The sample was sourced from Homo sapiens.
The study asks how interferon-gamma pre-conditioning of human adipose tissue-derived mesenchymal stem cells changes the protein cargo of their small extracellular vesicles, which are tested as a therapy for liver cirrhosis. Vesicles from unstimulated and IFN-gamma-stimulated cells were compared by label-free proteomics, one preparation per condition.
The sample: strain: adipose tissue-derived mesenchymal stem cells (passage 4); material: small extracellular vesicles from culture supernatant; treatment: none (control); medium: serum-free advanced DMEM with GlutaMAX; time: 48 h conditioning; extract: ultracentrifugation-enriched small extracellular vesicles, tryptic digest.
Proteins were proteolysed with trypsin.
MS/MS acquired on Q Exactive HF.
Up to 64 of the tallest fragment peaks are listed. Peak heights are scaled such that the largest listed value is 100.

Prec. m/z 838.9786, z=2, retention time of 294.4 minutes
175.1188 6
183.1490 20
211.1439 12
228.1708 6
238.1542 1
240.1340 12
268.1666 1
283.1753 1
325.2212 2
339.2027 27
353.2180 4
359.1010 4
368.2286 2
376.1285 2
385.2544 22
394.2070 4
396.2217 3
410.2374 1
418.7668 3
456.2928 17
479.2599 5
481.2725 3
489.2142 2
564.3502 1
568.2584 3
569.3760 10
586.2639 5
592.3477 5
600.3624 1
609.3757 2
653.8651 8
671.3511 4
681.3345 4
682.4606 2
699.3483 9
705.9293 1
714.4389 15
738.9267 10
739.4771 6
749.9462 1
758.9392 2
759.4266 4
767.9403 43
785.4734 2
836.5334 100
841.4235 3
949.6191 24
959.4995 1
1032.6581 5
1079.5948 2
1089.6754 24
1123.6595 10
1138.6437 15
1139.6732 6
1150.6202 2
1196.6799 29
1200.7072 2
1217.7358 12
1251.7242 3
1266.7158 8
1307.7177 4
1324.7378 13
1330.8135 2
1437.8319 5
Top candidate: none found